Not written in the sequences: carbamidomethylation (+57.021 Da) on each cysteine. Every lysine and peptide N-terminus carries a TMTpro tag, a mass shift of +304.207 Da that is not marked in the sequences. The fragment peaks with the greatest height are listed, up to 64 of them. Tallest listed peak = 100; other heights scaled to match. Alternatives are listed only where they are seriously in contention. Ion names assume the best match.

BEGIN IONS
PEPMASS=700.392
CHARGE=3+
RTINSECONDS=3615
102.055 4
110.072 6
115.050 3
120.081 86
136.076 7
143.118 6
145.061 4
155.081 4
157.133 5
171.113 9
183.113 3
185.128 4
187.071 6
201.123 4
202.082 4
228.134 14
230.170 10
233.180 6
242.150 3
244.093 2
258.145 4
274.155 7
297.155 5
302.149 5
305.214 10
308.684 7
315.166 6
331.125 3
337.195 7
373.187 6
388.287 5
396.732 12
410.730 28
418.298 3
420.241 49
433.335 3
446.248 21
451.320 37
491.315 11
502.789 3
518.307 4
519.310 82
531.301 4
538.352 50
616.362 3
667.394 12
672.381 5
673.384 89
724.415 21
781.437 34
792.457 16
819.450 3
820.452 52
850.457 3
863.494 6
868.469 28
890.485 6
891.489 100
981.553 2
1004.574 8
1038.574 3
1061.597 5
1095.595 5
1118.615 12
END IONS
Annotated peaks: y1+ +K at 451.32, y2+ +S at 538.35, y3+ +E at 667.39, y4+ +G at 724.42, y5+ +G at 781.44, y6+ +S at 868.47, y7+ +L at 981.55, y8+ +G at 1038.57, y9+ +G at 1095.60, b1+ +D at 420.24, b2+ +V at 519.31, b3+ +P at 616.36, b4+ +G at 673.38, b5+ +F at 820.45, b6+ +A at 891.49, b7+ +I at 1004.57, b8+ +G at 1061.60, b9+ +G at 1118.62, y6-H2O+ at 850.46, a2+ at 491.32, a5+ at 792.46, a6+ at 863.49, GG internal at 115.05, IG-CO internal at 143.12, SG internal at 145.06, PG internal at 155.08, AI-CO internal at 157.13, IG internal at 171.11, LS-H2O internal at 183.11, AI internal at 185.13, GE internal at 187.07, LS internal at 201.12, SGG internal at 202.08, IGG internal at 228.13, AIG internal at 242.15, GGE internal at 244.09, GLS internal at 258.15, PGF internal at 302.15, GGLS internal at 315.17, SGGE internal at 331.13, PGFA internal at 373.19, imm E at 102.06, imm F at 120.08, tag ion at 305.21
Likeliest peptide: DVPGFAIGGLSGGESK [99%]
Mods: only the fixed ones | Molecular formula: C81[13C]14H153N19[15N]4O29 | Intensity explained: 85% | Cleavages seen: 15 of 15 | Source protein: Queuine tRNA-ribosyltransferase catalytic subunit 1 (QTRT1, Q9BXR0) | Species: Homo sapiens | Stretches of unproven order: none

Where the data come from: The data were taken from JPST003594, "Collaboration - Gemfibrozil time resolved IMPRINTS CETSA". The sample was sourced from Homo sapiens. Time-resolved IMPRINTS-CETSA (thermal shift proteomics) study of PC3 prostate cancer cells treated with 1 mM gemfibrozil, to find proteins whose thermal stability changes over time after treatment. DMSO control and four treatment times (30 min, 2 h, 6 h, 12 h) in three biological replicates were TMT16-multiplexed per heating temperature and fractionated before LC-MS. The proteins underwent trypsin digestion. Recorded with HCD fragmentation (instrument: Q Exactive).